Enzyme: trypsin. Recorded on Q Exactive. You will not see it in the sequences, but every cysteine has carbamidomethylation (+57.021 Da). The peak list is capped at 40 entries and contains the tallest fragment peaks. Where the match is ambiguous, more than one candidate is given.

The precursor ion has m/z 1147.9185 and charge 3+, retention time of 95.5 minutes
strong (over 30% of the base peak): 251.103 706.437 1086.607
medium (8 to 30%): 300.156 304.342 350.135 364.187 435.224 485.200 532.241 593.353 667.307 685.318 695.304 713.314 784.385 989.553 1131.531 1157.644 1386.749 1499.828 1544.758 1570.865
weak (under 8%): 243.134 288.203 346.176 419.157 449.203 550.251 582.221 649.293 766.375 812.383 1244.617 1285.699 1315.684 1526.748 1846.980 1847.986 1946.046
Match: SYIEGYVPSQGDTVVFEAITQAPPADLPHALR
Est. probability: 0.99
Chemical formula: C156H237N39O49; Error: +2.4 ppm; Explained intensity: 86%; Bonds covered: 17 of 31
Matched peaks: internal IE (243.134) | b2 (251.103) | y2 (288.203) | internal IEG (300.156) | b3-H2O (346.176) | internal EGY (350.135) | b3 (364.187) | internal EGYV (449.203) | internal PSQGD (485.200) | b5-H2O (532.241) | b5 (550.251) | y5 (593.353) | a6 (685.318) | b6-H2O (695.304) | y6 (706.437) | b6 (713.314) | a7 (784.385) | b7 (812.383) | y9 (989.553) | y10 (1086.607) | y11 (1157.644) | y12 (1285.699) | y25++ (1315.684) | y13 (1386.749) | y14 (1499.828) | y15 (1570.865) | y17 (1846.980) | y17 isotope (1847.986) | y18 (1946.046)